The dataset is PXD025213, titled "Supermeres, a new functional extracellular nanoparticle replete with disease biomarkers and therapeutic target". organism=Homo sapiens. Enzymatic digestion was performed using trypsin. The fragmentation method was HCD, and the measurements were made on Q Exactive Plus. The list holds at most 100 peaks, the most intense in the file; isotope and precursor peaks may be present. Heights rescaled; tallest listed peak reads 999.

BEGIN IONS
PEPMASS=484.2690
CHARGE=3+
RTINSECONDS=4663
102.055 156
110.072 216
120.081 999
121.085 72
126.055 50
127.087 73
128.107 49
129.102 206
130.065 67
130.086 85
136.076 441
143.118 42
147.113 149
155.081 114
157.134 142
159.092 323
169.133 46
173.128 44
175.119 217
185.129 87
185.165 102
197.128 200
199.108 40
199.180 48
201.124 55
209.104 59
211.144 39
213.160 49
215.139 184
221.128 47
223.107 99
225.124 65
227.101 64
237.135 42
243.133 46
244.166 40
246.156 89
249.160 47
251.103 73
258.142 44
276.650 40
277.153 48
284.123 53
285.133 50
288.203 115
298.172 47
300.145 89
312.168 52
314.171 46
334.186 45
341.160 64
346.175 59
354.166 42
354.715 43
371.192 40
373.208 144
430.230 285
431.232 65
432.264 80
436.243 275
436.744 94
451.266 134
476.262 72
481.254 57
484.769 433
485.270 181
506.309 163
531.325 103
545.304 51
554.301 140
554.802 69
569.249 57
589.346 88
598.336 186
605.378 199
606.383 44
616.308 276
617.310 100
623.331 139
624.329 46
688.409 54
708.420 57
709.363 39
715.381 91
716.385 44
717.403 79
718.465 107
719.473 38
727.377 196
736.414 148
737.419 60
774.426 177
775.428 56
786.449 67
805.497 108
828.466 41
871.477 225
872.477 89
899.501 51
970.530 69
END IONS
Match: FPVHAALVWGPEK
Confidence: high
Close rivals: n/a
Modifications: none | Formula: C71H103N17O16 | Theoretical neutral mass: 1449.7769 Da | Precursor mass error: +5.7 ppm | From protein: Stromelysin-3 (MMP11, P24347) | Species: Homo sapiens | Observed mass: 1449.785 Da
Ions assigned: 120.081 imm(F), 159.092 imm(W), 430.230 y4+, 616.308 y5+, 110.072 imm(H), 129.102 y1-H2O+, 102.055 imm(E), 147.113 y1+, 736.414 b7+, 373.208 y3+, 554.301 y10++, 623.331 b6+, 617.310 y5+ isotope, 715.381 y6+, 300.145 y5-NH3++, 589.346 internal PVHAAL, 130.086 y1-NH3+, 121.085 imm(F) isotope, 476.262 internal PVHAA, 970.530 y9+, 554.802 y10++ isotope, 431.232 y4+ isotope, 341.160 internal WGP, 737.419 b7+ isotope, 708.420 a7+, 481.254 b4+, 284.123 internal GPE, 312.168 b6++, 899.501 y8+, 624.329 b6+ isotope, 334.186 internal PVH, 716.385 y6+ isotope, 258.142 y2-H2O+, 828.466 y7+, 276.650 b5++